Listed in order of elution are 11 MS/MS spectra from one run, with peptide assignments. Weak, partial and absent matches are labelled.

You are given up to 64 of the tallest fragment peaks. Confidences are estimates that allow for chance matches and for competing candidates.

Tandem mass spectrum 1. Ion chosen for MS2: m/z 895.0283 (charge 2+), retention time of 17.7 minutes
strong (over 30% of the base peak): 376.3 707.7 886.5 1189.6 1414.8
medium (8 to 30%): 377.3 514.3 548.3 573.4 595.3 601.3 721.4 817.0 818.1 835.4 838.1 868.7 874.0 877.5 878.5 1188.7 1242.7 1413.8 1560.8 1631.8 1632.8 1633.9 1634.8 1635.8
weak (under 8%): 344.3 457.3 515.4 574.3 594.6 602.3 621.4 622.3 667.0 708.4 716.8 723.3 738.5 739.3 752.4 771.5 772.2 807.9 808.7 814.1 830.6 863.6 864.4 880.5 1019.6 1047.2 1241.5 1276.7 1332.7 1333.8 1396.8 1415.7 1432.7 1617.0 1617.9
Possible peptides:
- [TMT6plex]-GGLGSP[Oxidation]GP[Oxidation]K[TMT6plex]GDK[TMT6plex] (75%)
Peak labels: 344.3 -> b2, 376.3 -> y1, 377.3 -> y1 13C, 457.3 -> b3, 514.3 -> b4, 515.4 -> b4 13C, 548.3 -> y3, 573.4 -> a5, 595.3 -> y7++, 601.3 -> b5, 602.3 -> b5 13C, 667.0 -> y9++, 707.7 -> b11++, 723.3 -> y10++, 771.5 -> b7, 1188.7 -> y7, 1332.7 -> y9, 1333.8 -> y9 13C, 1396.8 -> b11-NH3, 1413.8 -> b11

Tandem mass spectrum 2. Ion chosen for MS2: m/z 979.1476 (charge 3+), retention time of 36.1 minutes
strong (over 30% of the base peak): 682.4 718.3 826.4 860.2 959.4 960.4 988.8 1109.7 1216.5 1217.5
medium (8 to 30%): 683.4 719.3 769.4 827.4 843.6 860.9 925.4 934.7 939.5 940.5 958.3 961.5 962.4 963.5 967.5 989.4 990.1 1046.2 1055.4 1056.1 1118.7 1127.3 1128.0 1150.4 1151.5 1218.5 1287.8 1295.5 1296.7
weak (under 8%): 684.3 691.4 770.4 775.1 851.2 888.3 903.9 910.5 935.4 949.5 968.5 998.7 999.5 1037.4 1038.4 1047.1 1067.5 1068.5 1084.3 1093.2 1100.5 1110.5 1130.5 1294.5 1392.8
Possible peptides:
- [TMT6plex]-GFP[Oxidation]GNP[Oxidation]GAP[Oxidation]GSP[Oxidation]GPAGQQGAIGSP[Oxidation]GP[Oxidation]AGPR (20%)
- [TMT6plex]-GFP[Oxidation]GNP[Oxidation]GAP[Oxidation]GSP[Oxidation]GPAGQQGAIGSP[Oxidation]GPAGP[Oxidation]R (20%)
The peaks do not settle the modification site.
Peak labels (top candidate): 682.4 -> y15-H2O++, 683.4 -> y7, 684.3 -> y7 13C, 691.4 -> y15++, 718.3 -> b5, 719.3 -> b5 13C, 827.4 -> y9, 860.2 -> y19++, 888.3 -> b7, 903.9 -> y20++, 925.4 -> b18-H2O++, 934.7 -> b18++, 959.4 -> b8, 960.4 -> b8 13C, 988.8 -> y22++, 998.7 -> b20++, 1100.5 -> y25-H2O++, 1109.7 -> y25++, 1127.3 -> b23++, 1216.5 -> b11, 1217.5 -> b11 13C

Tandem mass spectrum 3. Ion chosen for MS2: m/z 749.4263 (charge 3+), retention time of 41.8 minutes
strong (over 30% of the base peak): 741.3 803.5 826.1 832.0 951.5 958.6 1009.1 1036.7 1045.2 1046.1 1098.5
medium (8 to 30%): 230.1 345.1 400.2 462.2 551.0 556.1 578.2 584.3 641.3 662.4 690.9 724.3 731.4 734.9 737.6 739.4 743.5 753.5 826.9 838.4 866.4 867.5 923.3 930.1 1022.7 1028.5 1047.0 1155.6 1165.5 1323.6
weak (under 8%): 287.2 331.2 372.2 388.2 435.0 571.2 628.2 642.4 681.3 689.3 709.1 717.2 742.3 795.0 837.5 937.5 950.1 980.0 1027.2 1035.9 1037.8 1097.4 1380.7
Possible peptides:
- [TMT6plex]-TGPVGPQGPAGK[TMT6plex]P[Oxidation]GPEGLR (90%)
Peak labels: 331.2 -> b1, 345.1 -> y3, 388.2 -> b2, 462.2 -> b8++, 571.2 -> y5, 578.2 -> y9++, 584.3 -> b4, 628.2 -> y6, 641.3 -> b5, 642.4 -> b5 13C, 662.4 -> y11++, 690.9 -> y12++, 724.3 -> y7-NH3, 741.3 -> y7, 742.3 -> y7 13C, 743.5 -> precursor-H2O+++, 753.5 -> b12++, 803.5 -> y14++, 832.0 -> y15++, 838.4 -> b14++ or a7, 866.4 -> b7, 923.3 -> b8, 930.1 -> y17++, 951.5 -> b16++, 958.6 -> y18++, 980.0 -> b17++, 1036.7 -> b18++, 1098.5 -> y8, 1155.6 -> y9, 1323.6 -> y11, 1380.7 -> y12

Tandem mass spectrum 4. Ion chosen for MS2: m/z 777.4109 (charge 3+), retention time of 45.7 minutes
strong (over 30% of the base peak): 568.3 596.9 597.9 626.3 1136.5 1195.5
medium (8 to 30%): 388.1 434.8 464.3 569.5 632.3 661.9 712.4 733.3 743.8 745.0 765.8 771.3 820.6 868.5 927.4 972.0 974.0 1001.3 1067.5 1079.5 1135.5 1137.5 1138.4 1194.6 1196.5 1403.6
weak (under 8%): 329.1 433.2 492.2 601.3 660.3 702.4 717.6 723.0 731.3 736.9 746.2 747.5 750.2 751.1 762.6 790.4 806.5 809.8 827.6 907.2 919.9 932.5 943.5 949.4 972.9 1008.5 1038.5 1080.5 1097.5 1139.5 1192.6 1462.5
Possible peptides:
- [TMT6plex]-VGP[Oxidation]P[Oxidation]GSNGNPGPP[Oxidation]GPPGPSGK[TMT6plex] (40%)
- [TMT6plex]-VGPP[Oxidation]GSNGNP[Oxidation]GPP[Oxidation]GPPGPSGK[TMT6plex] (30%)
The peaks do not settle the modification site.
Peak labels (top candidate): 329.1 -> b1, 433.2 -> y2, 434.8 -> y7++, 464.3 -> b8++, 568.3 -> y10++, 596.9 -> y11++, 597.9 -> b11++, 702.4 -> y13++, 731.3 -> y14++, 771.3 -> y6, 868.5 -> y7, 927.4 -> b8, 949.4 -> b19++, 1001.3 -> y20++, 1038.5 -> y9, 1135.5 -> y10, 1138.4 -> b10, 1139.5 -> b10 13C, 1192.6 -> y11, 1195.5 -> b11, 1196.5 -> b11 13C, 1403.6 -> y13, 1462.5 -> b14

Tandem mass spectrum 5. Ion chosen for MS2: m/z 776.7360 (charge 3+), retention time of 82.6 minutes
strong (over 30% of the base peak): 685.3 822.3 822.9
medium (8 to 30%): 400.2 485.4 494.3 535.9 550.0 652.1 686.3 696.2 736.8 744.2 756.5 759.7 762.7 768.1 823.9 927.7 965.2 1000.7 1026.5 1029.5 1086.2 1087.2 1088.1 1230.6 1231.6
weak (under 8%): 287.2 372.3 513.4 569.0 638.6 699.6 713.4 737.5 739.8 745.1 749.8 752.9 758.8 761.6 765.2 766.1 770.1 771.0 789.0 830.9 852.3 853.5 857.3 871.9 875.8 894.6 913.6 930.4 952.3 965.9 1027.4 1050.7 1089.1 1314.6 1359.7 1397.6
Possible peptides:
- [TMT6plex]-GLP[Oxidation]GDAGREGFP[Oxidation]GPP[Oxidation]GFIGPR (70%)
Peak labels: 287.2 -> b1, 372.3 -> a2, 400.2 -> b2, 485.4 -> b8++, 513.4 -> b3, 550.0 -> b9++, 652.1 -> b11++, 685.3 -> b5, 686.3 -> b5 13C, 736.8 -> b13++, 756.5 -> b6, 758.8 -> y14++, 822.3 -> y16++, 965.2 -> y19++, 1000.7 -> b18++, 1026.5 -> y10, 1027.4 -> y10 13C, 1029.5 -> b19++, 1230.6 -> y12, 1359.7 -> y13

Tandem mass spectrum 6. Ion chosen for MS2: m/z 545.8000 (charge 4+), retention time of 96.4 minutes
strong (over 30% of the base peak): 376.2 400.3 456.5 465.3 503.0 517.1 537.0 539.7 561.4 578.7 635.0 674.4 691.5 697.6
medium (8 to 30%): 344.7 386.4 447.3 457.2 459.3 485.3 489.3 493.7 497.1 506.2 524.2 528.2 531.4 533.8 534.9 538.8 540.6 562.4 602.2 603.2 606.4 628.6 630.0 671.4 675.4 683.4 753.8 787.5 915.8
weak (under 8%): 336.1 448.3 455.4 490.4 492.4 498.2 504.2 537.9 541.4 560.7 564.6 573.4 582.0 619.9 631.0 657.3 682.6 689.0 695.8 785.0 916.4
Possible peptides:
- DRDHFQLGSLSHLLNAK[TMT6plex] (99%)
Peak labels: 336.1 -> b5++, 376.2 -> y1, 400.3 -> b6++, 447.3 -> y2, 448.3 -> y2 13C, 465.3 -> b12+++, 485.3 -> b8++, 503.0 -> b13+++, 506.2 -> y7++ or b4-H2O, 524.2 -> b4, 561.4 -> y3, 562.4 -> y3 13C, 578.7 -> b15+++, 606.4 -> y9++, 635.0 -> y10++, 671.4 -> b5, 674.4 -> y4, 675.4 -> y4 13C, 691.5 -> y11++, 697.6 -> b12++, 753.8 -> b13++, 787.5 -> y5

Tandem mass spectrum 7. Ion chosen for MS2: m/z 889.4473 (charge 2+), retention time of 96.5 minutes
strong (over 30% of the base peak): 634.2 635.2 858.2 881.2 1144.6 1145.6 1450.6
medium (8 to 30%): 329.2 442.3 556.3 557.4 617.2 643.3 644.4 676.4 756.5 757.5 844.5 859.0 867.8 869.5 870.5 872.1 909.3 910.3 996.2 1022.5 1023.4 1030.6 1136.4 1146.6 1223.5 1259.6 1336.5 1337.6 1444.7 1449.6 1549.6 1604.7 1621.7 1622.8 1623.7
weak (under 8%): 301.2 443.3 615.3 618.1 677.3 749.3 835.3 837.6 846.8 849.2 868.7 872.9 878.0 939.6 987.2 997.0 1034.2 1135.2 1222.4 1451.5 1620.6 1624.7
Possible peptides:
- [TMT6plex]-VLNSLLC[Carbamidomethyl]DNGQC[Carbamidomethyl]R (99%)
Peak labels: 301.2 -> a1, 329.2 -> b1, 442.3 -> b2, 556.3 -> b3, 615.3 -> a4, 617.2 -> y5-NH3, 634.2 -> y5, 635.2 -> y5 13C, 643.3 -> b4, 749.3 -> y6, 756.5 -> b5, 757.5 -> b5 13C, 869.5 -> b6, 909.3 -> y7, 1022.5 -> y8, 1144.6 -> b8, 1222.4 -> y10, 1336.5 -> y11, 1449.6 -> y12

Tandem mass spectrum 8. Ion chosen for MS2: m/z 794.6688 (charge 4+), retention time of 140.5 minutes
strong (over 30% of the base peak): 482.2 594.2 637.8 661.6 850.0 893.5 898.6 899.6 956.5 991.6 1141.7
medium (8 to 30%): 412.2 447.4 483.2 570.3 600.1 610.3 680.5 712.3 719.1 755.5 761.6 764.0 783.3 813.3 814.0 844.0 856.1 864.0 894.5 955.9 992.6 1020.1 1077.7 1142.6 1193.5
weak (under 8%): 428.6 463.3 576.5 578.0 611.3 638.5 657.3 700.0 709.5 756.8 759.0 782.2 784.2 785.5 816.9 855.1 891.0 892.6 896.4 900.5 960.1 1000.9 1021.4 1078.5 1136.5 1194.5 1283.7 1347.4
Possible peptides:
- [TMT6plex]-FGGEHVPNSPFQVTALAGDQPSVQPPLR selected as M+1 (90%)
Peak labels: 447.4 -> y8++, 463.3 -> a3, 482.2 -> y4, 483.2 -> y4 13C, 578.0 -> b9++, 610.3 -> y5, 611.3 -> y5 13C, 700.0 -> b11++, 709.5 -> y6, 764.0 -> b12++, 813.3 -> b13++, 855.1 -> b14-H2O++, 864.0 -> b14++, 893.5 -> y8, 894.5 -> y8 13C, 899.6 -> b15++, 955.9 -> b16++, 991.6 -> b17++, 1020.1 -> b18++, 1021.4 -> y9, 1077.7 -> b19++, 1141.7 -> b20++, 1193.5 -> y11, 1194.5 -> y11 13C, 1347.4 -> b24++

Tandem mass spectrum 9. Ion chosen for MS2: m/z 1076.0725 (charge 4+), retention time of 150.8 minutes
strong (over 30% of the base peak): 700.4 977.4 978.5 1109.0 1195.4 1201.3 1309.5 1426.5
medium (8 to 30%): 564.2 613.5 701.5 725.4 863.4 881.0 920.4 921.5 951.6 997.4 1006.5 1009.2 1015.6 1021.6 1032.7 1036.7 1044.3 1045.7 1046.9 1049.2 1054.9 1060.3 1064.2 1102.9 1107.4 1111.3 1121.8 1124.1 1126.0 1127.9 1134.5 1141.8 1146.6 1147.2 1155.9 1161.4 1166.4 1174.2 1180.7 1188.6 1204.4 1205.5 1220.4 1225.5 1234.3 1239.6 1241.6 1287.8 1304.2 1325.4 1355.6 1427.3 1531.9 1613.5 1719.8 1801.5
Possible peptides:
- [TMT6plex]-ITLIVDGNAVGAESPHTQSTSVDTNNPIYVGGYPAGVK[TMT6plex] selected as M+1 (25%)
- [TMT6plex]-ITLIVDGN[Deamidated]AVGAESPHTQSTSVDTNNPIYVGGYPAGVK[TMT6plex] (20%)
- [TMT6plex]-ITLIVDGNAVGAESPHTQSTSVDTNN[Deamidated]PIYVGGYPAGVK[TMT6plex] (20%)
- [TMT6plex]-ITLIVDGNAVGAESPHTQSTSVDTN[Deamidated]NPIYVGGYPAGVK[TMT6plex] (10%)
Peak labels (top candidate): 700.4 -> y5, 701.5 -> y5 13C, 725.4 -> y12++, 863.4 -> y6, 920.4 -> y7, 921.5 -> y7 13C, 977.4 -> y8, 978.5 -> y8 13C, 1111.3 -> b20++, 1134.5 -> y20++, 1195.4 -> b22-H2O++ or b22-NH3++, 1204.4 -> b22++, 1225.5 -> b10, 1239.6 -> y10, 1426.5 -> b26++, 1719.8 -> b32++

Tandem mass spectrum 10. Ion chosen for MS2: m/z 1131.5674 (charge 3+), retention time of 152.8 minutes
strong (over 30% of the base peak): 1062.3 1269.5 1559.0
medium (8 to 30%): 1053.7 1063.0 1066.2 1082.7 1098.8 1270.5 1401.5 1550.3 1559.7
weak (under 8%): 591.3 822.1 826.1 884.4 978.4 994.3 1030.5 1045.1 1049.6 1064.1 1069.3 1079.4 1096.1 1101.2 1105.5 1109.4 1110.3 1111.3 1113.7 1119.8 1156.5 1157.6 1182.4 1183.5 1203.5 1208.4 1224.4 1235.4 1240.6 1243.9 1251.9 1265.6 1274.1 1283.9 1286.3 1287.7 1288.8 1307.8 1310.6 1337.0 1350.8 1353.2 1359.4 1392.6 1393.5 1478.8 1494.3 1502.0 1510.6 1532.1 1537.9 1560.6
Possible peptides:
- [TMT6plex]-RC[Carbamidomethyl]EQVQPGYFRPFLDHLIWEAEDTR selected as M+1 (80%)
Peak labels: 591.3 -> y5, 1030.5 -> b6, 1062.3 -> b15++, 1243.9 -> b18++, 1269.5 -> y10, 1270.5 -> y10 13C, 1359.4 -> y22++, 1401.5 -> b20++, 1550.3 -> b23-NH3++ or b23-H2O++, 1559.0 -> b23++

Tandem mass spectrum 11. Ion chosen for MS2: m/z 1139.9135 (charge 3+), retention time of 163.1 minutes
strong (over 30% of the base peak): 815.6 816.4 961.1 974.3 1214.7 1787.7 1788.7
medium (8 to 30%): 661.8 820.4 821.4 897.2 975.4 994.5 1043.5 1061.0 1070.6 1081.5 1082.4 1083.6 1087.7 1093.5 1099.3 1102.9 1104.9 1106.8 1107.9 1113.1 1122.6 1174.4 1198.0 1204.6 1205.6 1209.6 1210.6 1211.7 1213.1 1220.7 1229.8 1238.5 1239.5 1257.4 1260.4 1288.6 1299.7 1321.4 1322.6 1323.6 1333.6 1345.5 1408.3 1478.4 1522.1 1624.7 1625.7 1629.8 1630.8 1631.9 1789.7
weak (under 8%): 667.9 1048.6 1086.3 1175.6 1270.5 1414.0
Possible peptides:
- [TMT6plex]-YLAGADPSTVEMC[Carbamidomethyl]YPPIIQSGGNYNLK[TMT6plex] selected as M+1 (50%)
- [TMT6plex]-YLAGADPSTVEMC[Carbamidomethyl]YPPIIQ[Deamidated]SGGNYNLK[TMT6plex] (5%)
Either deamidation, or the instrument picked a heavier isotope.
Peak labels (top candidate): 661.8 -> y10++, 815.6 -> y13++, 820.4 -> b6, 821.4 -> b6 13C, 897.2 -> y14++, 994.5 -> y7, 1081.5 -> y8, 1082.4 -> y8 13C, 1106.8 -> y17++, 1204.6 -> b10, 1205.6 -> b10 13C, 1209.6 -> y9, 1210.6 -> y9 13C, 1322.6 -> y10, 1323.6 -> y10 13C, 1333.6 -> b11, 1624.7 -> b13, 1625.7 -> b13 13C, 1629.8 -> y13, 1787.7 -> b14

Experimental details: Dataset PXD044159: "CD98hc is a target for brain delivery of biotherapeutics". The sample was prepared from Homo sapiens. Digested with trypsin. Instrument = Orbitrap Fusion; fragmentation = CID. Low-resolution MS/MS; allow 0.5 m/z on fragment masses.